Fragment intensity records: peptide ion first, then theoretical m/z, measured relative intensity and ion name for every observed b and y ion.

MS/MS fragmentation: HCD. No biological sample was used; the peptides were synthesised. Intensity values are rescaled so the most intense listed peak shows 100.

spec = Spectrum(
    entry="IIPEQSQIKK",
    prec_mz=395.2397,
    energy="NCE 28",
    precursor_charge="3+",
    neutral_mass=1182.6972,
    peak_mz=np.array([147.113, 227.175, 275.208, 479.272, 535.814, 603.382, 731.441, 860.484]),
    int=np.array([12, 10, 3, 100, 2, 5, 10, 10]),
    annotation=["y1", "b2", "y2", "y8^2", "y9^2", "y5", "y6", "y7"]
)

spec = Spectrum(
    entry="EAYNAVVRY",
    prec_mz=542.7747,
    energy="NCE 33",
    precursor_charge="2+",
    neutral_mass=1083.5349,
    peak_mz=np.array([182.081, 201.087, 338.182, 364.150, 437.251, 442.735, 478.193, 536.319, 549.230, 607.356, 721.399, 884.462, 955.500]),
    int=np.array([31, 22, 29, 3, 71, 1, 1, 67, 3, 81, 100, 50, 7]),
    annotation=["y1", "b2", "y2", "b3", "y3", "y7^2", "b4", "y4", "b5", "y5", "y6", "y7", "y8"]
)

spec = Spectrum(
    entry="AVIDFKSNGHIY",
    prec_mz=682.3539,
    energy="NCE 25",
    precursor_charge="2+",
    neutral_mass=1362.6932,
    peak_mz=np.array([171.113, 182.081, 284.197, 295.165, 399.224, 483.246, 535.275, 540.759, 591.817, 597.301, 690.321, 818.416, 932.484, 965.484, 1069.542, 1080.511, 1193.595]),
    int=np.array([15, 85, 4, 10, 7, 4, 62, 12, 32, 30, 10, 8, 7, 12, 11, 100, 13]),
    annotation=["b2", "y1", "b3", "y2", "b4", "y8^2", "b10^2", "y9^2", "b11^2", "y10^2", "y6", "y7", "b9", "y8", "b10", "y9", "y10"]
)

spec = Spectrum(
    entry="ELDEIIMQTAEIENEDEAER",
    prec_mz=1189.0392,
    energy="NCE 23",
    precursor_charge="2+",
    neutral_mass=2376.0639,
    peak_mz=np.array([175.119, 304.162, 358.161, 375.199, 487.203, 504.241, 600.288, 619.268, 713.372, 748.311, 844.412, 862.354, 972.471, 991.396, 1067.976, 1073.518, 1104.480, 1144.555, 1233.523, 1273.598, 1304.560, 1386.682, 1405.608, 1515.725, 1533.666, 1664.707, 1777.791]),
    int=np.array([19, 4, 11, 16, 25, 4, 56, 18, 67, 12, 37, 52, 38, 100, 5, 29, 55, 18, 46, 42, 50, 23, 58, 7, 26, 25, 4]),
    annotation=["y1", "y2", "b3", "y3", "b4", "y4", "b5", "y5", "b6", "y6", "b7", "y7", "b8", "y8", "y18^2", "b9", "y9", "b10", "y10", "b11", "y11", "b12", "y12", "b13", "y13", "y14", "y15"]
)

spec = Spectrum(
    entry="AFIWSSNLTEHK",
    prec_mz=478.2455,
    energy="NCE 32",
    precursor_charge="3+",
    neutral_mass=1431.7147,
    peak_mz=np.array([147.113, 219.113, 284.172, 332.197, 371.198, 413.214, 414.714, 458.230, 514.262, 551.270, 607.812, 627.346, 741.389, 828.421, 915.453, 1101.532]),
    int=np.array([7, 57, 29, 6, 3, 8, 6, 19, 29, 37, 9, 13, 14, 38, 100, 20]),
    annotation=["y1", "b2", "y2", "b3", "y6^2", "y3", "y7^2", "y8^2", "y4", "y9^2", "y10^2", "y5", "y6", "y7", "y8", "y9"]
)

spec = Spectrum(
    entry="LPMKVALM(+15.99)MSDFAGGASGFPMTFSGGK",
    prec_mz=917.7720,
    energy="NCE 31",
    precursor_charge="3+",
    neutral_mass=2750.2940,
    peak_mz=np.array([147.113, 204.134, 211.144, 261.156, 342.185, 348.188, 412.702, 495.256, 516.276, 569.348, 596.304, 617.306, 640.385, 727.344, 753.469, 824.397, 971.466, 1028.487, 1031.545, 1115.519, 1186.556, 1233.604, 1243.578, 1300.599]),
    int=np.array([22, 7, 21, 16, 6, 36, 16, 24, 6, 6, 31, 30, 19, 7, 7, 100, 15, 33, 10, 31, 11, 14, 12, 30]),
    annotation=["y1", "y2", "b2", "y3", "b3", "y4", "y8^2", "y5", "b9^2", "b5", "y6", "b11^2", "b6", "y7", "b7", "y8", "y9", "y10", "b9", "y11", "y12", "b11", "y13", "y14"]
)

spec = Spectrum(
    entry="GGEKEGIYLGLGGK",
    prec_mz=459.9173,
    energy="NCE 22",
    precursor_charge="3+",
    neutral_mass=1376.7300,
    peak_mz=np.array([115.050, 147.113, 187.624, 204.134, 216.134, 244.093, 261.156, 272.676, 279.630, 336.172, 354.208, 372.188, 374.240, 410.750, 417.703, 431.261, 439.261, 474.245, 501.230, 502.756, 544.345, 558.252, 567.830, 616.320, 632.351, 660.862, 671.336, 707.409, 820.493, 834.399, 877.514, 947.483, 1004.505]),
    int=np.array([1, 1, 1, 2, 1, 1, 12, 13, 1, 2, 19, 1, 9, 1, 7, 100, 1, 3, 1, 2, 43, 12, 3, 1, 4, 1, 44, 21, 1, 36, 1, 1, 2]),
    annotation=["b2", "y1", "y4^2", "y2", "y5^2", "b3", "y3", "y6^2", "b6^2", "b7^2", "y7^2", "b4", "y4", "y8^2", "b8^2", "y5", "y9^2", "b9^2", "b5", "b10^2", "y6", "b6", "y11^2", "b13^2", "y12^2", "y13^2", "b7", "y7", "y8", "b8", "y9", "b9", "b10"]
)

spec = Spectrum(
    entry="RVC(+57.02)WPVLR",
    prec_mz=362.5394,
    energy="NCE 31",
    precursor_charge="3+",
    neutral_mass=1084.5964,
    peak_mz=np.array([175.119, 208.607, 242.666, 256.177, 288.203, 301.647, 387.271, 416.207, 484.324, 602.287, 670.404]),
    int=np.array([29, 3, 14, 18, 26, 2, 35, 65, 100, 14, 2]),
    annotation=["y1", "b3^2", "y4^2", "b2", "y2", "b4^2", "y3", "b3", "y4", "b4", "y5"]
)

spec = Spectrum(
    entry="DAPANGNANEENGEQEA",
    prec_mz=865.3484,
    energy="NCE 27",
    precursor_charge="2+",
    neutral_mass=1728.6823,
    peak_mz=np.array([187.071, 219.098, 284.124, 347.156, 355.161, 469.204, 526.226, 533.220, 640.269, 647.263, 711.306, 776.306, 825.349, 954.391, 1083.434, 1197.477]),
    int=np.array([34, 45, 62, 100, 77, 26, 26, 27, 23, 48, 45, 34, 28, 28, 33, 52]),
    annotation=["b2", "y2", "b3", "y3", "b4", "b5", "b6", "y5", "b7", "y6", "b8", "y7", "b9", "b10", "b11", "b12"]
)

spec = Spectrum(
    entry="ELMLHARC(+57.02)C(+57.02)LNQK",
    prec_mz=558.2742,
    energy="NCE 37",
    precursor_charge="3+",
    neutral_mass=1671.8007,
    peak_mz=np.array([147.113, 195.111, 243.134, 275.171, 348.181, 374.174, 389.214, 489.734, 502.298, 525.253, 586.262, 593.782, 642.804, 650.324, 662.329, 699.826, 715.844, 763.855, 772.386, 822.360, 978.461, 1049.498, 1171.517, 1186.557]),
    int=np.array([44, 5, 69, 17, 3, 9, 17, 7, 4, 39, 10, 100, 10, 54, 3, 8, 46, 3, 9, 7, 9, 19, 3, 8]),
    annotation=["y1", "y3^2", "b2", "y2", "b6^2", "b3", "y3", "y7^2", "y4", "y8^2", "b9^2", "y9^2", "b10^2", "y10^2", "y5", "b11^2", "y11^2", "b12^2", "y12^2", "y6", "y7", "y8", "b9", "y9"]
)

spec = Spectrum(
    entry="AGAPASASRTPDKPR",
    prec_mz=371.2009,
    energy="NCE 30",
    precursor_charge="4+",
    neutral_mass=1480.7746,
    peak_mz=np.array([129.066, 175.119, 200.103, 272.172, 400.267, 428.234, 478.767, 514.286, 515.294, 557.802, 593.320, 612.346, 641.847]),
    int=np.array([25, 9, 7, 10, 29, 64, 14, 15, 4, 82, 100, 4, 24]),
    annotation=["b2", "y1", "b3", "y2", "y3", "y12^3", "y8^2", "y9^2", "y4", "y10^2", "y11^2", "y5", "y12^2"]
)

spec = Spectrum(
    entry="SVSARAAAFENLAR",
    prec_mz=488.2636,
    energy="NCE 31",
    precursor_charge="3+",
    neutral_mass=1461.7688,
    peak_mz=np.array([175.119, 187.108, 246.156, 359.240, 473.283, 501.278, 595.325, 602.326, 638.841, 643.352, 688.376, 714.389, 749.394, 861.458, 962.505]),
    int=np.array([10, 12, 3, 3, 11, 2, 5, 11, 100, 3, 5, 9, 4, 4, 2]),
    annotation=["y1", "b2", "y2", "y3", "y4", "b5", "y11^2", "y5", "y12^2", "b7", "y13^2", "b8", "y6", "b9", "y9"]
)

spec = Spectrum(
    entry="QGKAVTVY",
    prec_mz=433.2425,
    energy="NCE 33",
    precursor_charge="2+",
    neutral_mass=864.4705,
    peak_mz=np.array([182.081, 186.087, 281.150, 293.171, 314.182, 385.219, 484.288, 585.336, 684.404, 737.419]),
    int=np.array([100, 1, 13, 1, 4, 5, 6, 22, 7, 2]),
    annotation=["y1", "b2", "y2", "b6^2", "b3", "b4", "b5", "b6", "b7", "y7"]
)